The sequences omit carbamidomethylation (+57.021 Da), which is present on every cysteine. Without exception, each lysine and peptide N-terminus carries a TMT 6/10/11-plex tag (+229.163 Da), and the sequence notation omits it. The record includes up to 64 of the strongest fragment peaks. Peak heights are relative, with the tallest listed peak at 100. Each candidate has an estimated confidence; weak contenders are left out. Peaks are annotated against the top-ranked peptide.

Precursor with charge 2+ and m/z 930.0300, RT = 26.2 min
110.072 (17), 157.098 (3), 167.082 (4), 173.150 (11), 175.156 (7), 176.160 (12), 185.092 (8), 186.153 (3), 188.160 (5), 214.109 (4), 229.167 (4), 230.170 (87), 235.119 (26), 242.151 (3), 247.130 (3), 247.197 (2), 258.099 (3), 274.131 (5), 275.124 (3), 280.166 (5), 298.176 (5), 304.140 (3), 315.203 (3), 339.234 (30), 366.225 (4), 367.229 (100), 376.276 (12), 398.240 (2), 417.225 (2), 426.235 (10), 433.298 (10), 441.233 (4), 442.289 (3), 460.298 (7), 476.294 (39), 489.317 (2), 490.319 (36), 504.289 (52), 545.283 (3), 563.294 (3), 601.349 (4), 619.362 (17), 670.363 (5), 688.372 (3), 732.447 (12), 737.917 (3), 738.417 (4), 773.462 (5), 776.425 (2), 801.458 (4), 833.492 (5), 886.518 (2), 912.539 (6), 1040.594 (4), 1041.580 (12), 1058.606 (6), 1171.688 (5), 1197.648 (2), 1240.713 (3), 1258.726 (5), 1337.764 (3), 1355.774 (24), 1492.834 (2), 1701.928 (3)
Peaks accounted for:
367.23  b1
230.17  intact tag
504.29  b2
476.29  a2
490.32  y3
339.23  a1
235.12  internal HP
1355.77  y11
619.36  y4
110.07  H immonium
1041.58  y8-NH3
376.28  y1
732.45  y5
433.30  y2
426.24  internal PSIQ
185.09  internal PS
912.54  y7-H2O
1058.61  y8
1258.73  y10
833.49  y6
298.18  internal PSI
670.36  b4-H2O
1171.69  y9
280.17  internal PSI-H2O
773.46  a5
601.35  y4-H2O
738.42  y12-H2O++ iso1
801.46  b5
1040.59  y8-H2O
441.23  internal PTLE
167.08  internal PS-H2O
737.92  y12-H2O++
242.15  internal IQ
1337.76  y11-H2O
157.10  internal PS-CO
688.37  b4
1492.83  y12
Candidate: HHPSIQPTLEGGK (high, 99%)
Modified residues: only the fixed ones | Chemical formula: C77[13C]8H137N21[15N]2O23 | Calculated mass: 1858.0467 Da | Matched intensity: 85% | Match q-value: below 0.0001 | Protein: Electron transfer flavoprotein-ubiquinone oxidoreductase, mitochondrial (Etfdh, Q921G7) | Location: 344-356 | Species: Mus musculus | Measured neutral mass: 1858.045 Da | Order not shown by the fragments: Q6-P7

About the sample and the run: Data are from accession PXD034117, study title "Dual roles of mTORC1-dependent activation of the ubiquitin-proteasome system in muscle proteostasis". Sample origin: Mus musculus. Experimental condition: material: skeletal muscle. Enzyme used for proteolysis: trypsin. Measurements were performed with Q Exactive HF as the instrument.